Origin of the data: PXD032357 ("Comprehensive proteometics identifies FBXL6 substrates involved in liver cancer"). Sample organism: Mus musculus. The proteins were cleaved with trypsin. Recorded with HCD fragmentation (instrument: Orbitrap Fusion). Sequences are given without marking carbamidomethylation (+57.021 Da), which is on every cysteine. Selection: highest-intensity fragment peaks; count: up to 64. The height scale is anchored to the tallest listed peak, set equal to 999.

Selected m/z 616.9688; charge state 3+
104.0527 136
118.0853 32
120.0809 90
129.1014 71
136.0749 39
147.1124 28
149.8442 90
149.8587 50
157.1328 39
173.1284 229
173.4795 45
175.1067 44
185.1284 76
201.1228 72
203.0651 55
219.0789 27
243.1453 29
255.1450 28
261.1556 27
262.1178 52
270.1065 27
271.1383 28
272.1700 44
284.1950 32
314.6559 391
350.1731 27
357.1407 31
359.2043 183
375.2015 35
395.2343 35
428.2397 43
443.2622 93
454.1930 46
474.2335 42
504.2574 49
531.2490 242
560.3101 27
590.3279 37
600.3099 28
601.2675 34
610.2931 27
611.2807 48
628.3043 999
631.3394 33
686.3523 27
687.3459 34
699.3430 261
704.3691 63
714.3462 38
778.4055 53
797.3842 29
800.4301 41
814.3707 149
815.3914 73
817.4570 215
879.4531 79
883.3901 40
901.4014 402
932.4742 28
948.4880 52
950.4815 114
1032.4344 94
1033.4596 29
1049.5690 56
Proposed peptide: SLK[GG]FNLMSDAPGDSPR
Certainty: almost certain
Calculated mass: 1847.8836 Da
Cleavages seen: 13 of 15
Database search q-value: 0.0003
Organism: Mus musculus
Measured neutral mass: 1847.885 Da
Interpreted peaks: {"immonium M": 104.0527, "immonium F": 120.0809, "a2": 173.1284, "b2": 201.1228, "int(SD)": 203.0651, "int(MS)": 219.0789, "y2-NH3": 255.1450, "int(FN)": 262.1178, "int(PGD)": 270.1065, "y2": 272.1700, "y6^2+": 314.6559, "y7^2+": 350.1731, "int(PGDS)": 357.1407, "y3": 359.2043, "int(FNL)": 375.2015, "b3": 443.2622, "int(PGDSP)": 454.1930, "y4": 474.2335, "int(K[GG]FN)": 504.2574, "y5": 531.2490, "b4": 590.3279, "y6-H2O": 610.2931, "y6-NH3": 611.2807, "y6": 628.3043, "b5-H2O": 686.3523, "b5-NH3": 687.3459, "y7": 699.3430, "b5": 704.3691, "b6-NH3": 800.4301, "y8": 814.3707, "b6": 817.4570, "y9-H2O": 883.3901, "y9": 901.4014, "b7": 948.4880, "y10": 1032.4344}